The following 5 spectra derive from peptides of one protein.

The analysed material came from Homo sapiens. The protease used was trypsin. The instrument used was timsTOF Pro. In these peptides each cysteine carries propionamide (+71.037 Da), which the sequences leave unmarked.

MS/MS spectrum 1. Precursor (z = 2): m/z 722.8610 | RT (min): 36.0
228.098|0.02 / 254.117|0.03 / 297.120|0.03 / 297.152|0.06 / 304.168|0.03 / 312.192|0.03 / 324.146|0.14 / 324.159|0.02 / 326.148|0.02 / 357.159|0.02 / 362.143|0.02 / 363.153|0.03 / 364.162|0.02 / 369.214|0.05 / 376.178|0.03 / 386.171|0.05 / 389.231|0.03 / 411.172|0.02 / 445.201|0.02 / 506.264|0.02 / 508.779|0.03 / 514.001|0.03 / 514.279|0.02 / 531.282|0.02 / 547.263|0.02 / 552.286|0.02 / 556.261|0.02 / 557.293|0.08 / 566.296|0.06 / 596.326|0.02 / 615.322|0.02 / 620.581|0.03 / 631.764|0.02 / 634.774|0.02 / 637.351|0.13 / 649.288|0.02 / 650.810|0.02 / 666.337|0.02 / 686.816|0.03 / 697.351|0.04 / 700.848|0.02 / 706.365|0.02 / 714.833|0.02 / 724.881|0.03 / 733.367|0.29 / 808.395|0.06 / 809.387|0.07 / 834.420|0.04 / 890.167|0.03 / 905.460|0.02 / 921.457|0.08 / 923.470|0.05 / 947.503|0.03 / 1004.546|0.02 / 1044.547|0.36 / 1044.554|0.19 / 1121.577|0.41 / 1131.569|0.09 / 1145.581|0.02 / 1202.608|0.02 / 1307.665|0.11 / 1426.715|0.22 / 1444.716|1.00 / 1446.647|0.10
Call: HWSLISSQTTER (99%)
Interpreted peaks:
* 324.146 = b2+
* 411.172 = b3+
* 506.264 = y4+
* 508.779 = y9-H2O++
* 552.286 = y10-H2O++
* 637.351 = b5+
* 706.365 = b6-H2O+
* 808.395 = y7+
* 921.457 = y8+
* 1121.577 = y10+
* 1307.665 = y11+
* 1444.716 = prec+

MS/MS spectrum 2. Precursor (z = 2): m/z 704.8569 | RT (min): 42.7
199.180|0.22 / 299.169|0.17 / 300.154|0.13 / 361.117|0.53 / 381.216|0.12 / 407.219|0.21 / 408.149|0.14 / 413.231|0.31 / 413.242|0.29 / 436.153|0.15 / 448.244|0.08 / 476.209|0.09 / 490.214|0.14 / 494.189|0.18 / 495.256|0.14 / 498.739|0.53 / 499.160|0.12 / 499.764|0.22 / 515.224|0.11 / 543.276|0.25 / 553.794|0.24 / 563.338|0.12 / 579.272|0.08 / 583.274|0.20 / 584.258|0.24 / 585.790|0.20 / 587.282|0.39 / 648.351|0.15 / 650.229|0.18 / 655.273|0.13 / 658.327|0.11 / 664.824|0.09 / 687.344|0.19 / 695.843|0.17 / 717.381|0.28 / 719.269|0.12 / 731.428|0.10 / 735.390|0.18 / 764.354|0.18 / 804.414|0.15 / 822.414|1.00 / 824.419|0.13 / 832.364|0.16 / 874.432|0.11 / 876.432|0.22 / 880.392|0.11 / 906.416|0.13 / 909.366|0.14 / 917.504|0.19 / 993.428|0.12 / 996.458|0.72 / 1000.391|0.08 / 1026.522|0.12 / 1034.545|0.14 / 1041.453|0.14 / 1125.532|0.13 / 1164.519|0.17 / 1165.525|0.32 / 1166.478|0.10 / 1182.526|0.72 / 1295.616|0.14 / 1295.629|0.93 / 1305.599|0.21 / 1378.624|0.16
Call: LLGECSSSIDSVK (99%)
Interpreted peaks:
* 199.180 = a2+
* 300.154 = int(LGE)
* 361.117 = int(GEC)
* 413.242 = b4+
* 448.244 = y4+
* 498.739 = y9++
* 587.282 = b5+
* 648.351 = y6+
* 695.843 = prec-H2O++
* 717.381 = y7-H2O+
* 735.390 = y7+
* 804.414 = y8-H2O+
* 822.414 = y8+
* 996.458 = y9+
* 1164.519 = y11-H2O+
* 1165.525 = y11-NH3+
* 1182.526 = y11+
* 1295.616 = y12+

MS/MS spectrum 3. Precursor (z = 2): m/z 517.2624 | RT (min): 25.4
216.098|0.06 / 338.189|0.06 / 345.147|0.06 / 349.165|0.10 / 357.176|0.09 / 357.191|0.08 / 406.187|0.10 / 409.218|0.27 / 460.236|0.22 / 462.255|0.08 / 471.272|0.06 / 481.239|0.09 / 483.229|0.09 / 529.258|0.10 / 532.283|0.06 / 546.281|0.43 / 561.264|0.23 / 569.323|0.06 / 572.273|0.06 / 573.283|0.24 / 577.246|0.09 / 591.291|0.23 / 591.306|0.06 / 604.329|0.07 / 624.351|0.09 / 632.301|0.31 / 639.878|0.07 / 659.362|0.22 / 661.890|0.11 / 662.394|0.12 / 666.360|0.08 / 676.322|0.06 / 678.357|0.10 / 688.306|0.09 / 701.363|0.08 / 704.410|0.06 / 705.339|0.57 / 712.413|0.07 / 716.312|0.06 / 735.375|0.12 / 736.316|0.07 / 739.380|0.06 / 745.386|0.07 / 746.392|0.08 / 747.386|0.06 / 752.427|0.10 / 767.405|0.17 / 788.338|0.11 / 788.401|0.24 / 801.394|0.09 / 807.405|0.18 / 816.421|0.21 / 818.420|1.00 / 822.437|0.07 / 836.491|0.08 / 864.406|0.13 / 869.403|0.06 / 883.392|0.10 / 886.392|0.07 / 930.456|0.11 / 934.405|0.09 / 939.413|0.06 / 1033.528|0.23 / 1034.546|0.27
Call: SQLNELCR (99%)
Interpreted peaks:
* 216.098 = b2+
* 349.165 = y2+
* 357.176 = int(LNE)
* 462.255 = y3+
* 572.273 = b5+
* 573.283 = y4-H2O+
* 591.291 = y4+
* 688.306 = y5-NH3+
* 705.339 = y5+
* 801.394 = y6-NH3+
* 818.420 = y6+

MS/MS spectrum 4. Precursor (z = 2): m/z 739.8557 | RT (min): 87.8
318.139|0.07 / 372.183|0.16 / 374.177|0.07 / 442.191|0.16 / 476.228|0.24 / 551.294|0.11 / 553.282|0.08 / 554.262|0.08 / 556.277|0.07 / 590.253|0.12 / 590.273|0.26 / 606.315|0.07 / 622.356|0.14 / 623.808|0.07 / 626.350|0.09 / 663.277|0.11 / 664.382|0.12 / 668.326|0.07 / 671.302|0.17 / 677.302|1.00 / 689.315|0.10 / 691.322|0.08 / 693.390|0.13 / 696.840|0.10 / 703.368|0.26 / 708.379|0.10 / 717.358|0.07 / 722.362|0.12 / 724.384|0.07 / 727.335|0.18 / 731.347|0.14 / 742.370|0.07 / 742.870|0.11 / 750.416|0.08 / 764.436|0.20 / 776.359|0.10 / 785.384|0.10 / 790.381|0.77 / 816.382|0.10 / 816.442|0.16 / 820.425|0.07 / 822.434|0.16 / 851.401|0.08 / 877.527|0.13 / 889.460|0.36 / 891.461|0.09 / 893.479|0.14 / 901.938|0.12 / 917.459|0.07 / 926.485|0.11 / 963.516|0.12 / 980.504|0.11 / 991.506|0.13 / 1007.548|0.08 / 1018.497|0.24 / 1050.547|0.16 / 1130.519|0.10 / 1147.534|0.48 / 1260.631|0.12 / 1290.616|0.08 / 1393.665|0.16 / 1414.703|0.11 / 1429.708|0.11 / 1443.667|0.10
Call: SMLEEVISNWDR (99%)
Interpreted peaks:
* 374.177 = int(MLE)
* 476.228 = y3+
* 590.253 = b5+
* 590.273 = y4+
* 671.302 = b6-H2O+
* 677.302 = y5+
* 689.315 = b6+
* 731.347 = prec-NH3++
* 790.381 = y6+
* 889.460 = y7+
* 1018.497 = y8+
* 1130.519 = y9-NH3+
* 1147.534 = y9+
* 1260.631 = y10+

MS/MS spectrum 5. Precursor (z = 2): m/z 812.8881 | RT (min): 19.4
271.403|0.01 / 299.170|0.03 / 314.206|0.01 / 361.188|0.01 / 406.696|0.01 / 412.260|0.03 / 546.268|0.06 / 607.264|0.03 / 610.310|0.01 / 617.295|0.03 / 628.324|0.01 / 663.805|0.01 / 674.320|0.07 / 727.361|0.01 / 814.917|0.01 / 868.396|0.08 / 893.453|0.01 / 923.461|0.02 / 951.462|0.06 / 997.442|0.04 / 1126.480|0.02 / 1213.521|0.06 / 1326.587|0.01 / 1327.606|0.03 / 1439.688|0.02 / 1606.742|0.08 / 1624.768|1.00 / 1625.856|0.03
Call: GQLLSEEGHGAGQEGR (99%)
Interpreted peaks:
* 299.170 = b3+
* 314.206 = int(LLS)
* 361.188 = y3+
* 412.260 = b4+
* 546.268 = y5+
* 607.264 = y12++
* 610.310 = b6-H2O+
* 617.295 = y6+
* 628.324 = b6+
* 663.805 = y13++
* 674.320 = y7+
* 868.396 = y9+
* 923.461 = a9+
* 951.462 = b9+
* 997.442 = y10+
* 1126.480 = y11+
* 1213.521 = y12+
* 1326.587 = y13+
* 1439.688 = y14+
* 1624.768 = prec+

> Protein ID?
Nesprin-1 (SYNE1, Q8NF91).